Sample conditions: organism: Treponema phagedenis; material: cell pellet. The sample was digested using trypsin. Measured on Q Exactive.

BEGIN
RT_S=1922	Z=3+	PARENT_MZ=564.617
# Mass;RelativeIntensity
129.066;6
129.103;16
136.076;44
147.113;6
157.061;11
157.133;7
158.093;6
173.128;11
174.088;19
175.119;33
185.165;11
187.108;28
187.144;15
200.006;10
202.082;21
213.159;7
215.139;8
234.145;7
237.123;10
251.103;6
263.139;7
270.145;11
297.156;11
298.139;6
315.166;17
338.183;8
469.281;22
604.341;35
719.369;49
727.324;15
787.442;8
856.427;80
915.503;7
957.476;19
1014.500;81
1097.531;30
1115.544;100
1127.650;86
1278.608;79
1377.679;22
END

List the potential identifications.
  NSIVYTGTHDNTTLR: 99%

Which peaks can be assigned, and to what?
175.119  y1
604.341  y5
719.369  y6
856.427  y7
957.476  y8
1014.500  y9
1115.544  y10
1278.608  y11
1377.679  y12
202.082  b2
315.166  b3
158.093  y1-NH3
1097.531  y10-H2O
297.156  b3-H2O
298.139  b3-NH3
174.088  a2
185.165  int IV-CO
187.144  int TL-CO
213.159  int IV
215.139  int TL
263.139  int VY
136.076  Y immonium

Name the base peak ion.
At m/z 1115.544 the ion is y10, which denotes the last 10 residues (TGTHDNTTLR), charge 1+.

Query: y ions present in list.
y1, y5, y6, y7, y8, y9, y10, y11 and y12.

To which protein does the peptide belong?
4-alpha-glucanotransferase (malQ, A0AAE6ITW5, Treponema phagedenis), residues 416 to 430.